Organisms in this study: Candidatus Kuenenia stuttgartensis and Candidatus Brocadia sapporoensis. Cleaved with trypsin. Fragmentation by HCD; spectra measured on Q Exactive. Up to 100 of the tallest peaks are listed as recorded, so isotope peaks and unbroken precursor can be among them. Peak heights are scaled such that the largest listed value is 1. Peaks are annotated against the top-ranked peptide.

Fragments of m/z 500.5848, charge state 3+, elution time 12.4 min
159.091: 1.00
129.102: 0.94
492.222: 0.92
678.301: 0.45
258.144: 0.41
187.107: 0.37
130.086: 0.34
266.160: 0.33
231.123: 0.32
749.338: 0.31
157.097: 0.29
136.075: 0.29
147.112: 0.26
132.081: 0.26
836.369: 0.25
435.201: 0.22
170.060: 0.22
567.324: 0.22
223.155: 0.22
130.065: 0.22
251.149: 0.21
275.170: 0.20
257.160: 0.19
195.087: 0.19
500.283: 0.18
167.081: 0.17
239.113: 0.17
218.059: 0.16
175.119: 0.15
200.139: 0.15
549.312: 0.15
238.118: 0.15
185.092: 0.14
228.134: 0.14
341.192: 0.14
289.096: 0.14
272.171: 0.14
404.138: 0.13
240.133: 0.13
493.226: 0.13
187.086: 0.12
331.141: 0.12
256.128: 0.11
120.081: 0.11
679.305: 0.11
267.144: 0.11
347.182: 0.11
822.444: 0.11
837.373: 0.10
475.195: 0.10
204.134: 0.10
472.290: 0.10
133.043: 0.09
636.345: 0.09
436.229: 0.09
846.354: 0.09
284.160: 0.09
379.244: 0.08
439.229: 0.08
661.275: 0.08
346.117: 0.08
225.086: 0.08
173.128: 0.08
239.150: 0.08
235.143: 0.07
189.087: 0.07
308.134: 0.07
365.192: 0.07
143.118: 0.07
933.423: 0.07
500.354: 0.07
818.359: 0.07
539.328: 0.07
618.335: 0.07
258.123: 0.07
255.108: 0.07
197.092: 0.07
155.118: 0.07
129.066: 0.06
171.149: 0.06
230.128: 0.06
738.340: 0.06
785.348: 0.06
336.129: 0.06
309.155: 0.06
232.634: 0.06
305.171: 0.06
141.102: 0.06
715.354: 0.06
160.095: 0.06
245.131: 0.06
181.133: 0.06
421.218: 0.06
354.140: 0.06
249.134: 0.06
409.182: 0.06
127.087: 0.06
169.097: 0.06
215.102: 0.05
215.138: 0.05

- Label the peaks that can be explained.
  y1 at 147.112; y2 at 275.170; y3 at 435.201; y4 at 492.222; y5 at 678.301; y6 at 749.338; y7 at 836.369; y8 at 933.423; b2 at 266.160; b5 at 567.324; b8 at 822.444; y1-H2O at 129.102; y1-NH3 at 130.086; y2-H2O at 257.160; y2-NH3 at 258.144; y4-NH3 at 475.195; y5-NH3 at 661.275; y5-NH3++ at 331.141; y7-H2O at 818.359; b2-NH3 at 249.134; b4-H2O at 436.229; b5-H2O at 549.312; a5 at 539.328; internal PSA-H2O at 238.118; internal PSA at 256.128; internal GC(+57.02)Q at 346.117; internal WGC(+57.02) at 404.138; internal HTSL at 439.229; C(cam) immonium at 133.043; W immonium at 159.091; W immonium 13C at 160.095; y4 13C at 493.226; y5 13C at 679.305; y7 13C at 837.373

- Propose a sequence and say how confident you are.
  1. KHTSLPSAWGC(+57.02)QK: 0.99

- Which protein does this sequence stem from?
  Uncharacterized protein (KsCSTR_28180, Q1Q0T5, Kuenenia stuttgartiensis), residues 72 to 84.

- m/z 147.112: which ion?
  The ion observed at m/z 147.112 is y1. It represents the last residue (K), charge 1+.

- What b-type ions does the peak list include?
  b2, b5 and b8.

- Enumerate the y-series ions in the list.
  y1, y2, y3, y4, y5, y6, y7 and y8.